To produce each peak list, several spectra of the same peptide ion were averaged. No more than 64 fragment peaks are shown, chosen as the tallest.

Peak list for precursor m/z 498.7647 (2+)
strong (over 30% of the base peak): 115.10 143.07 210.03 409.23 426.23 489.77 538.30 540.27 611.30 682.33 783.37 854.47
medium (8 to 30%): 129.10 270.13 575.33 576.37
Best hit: AAATAANPGPR, 99%
Modified residues: none | Calculated monoisotopic mass: 995.5148 Da | Intensity explained: 69% | Bond coverage: 6 of 10
Fragment ions: 115.10 a2, 143.07 b2, 409.23 y4-NH3, 426.23 y4, 489.77 prec-H2O^2+, 540.27 y5, 611.30 y6, 682.33 y7, 783.37 y8, 854.47 y9

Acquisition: This one is from Rattus norvegicus. The data were collected using CID fragmentation. Fragment masses are of low resolution, good to about 0.5 m/z.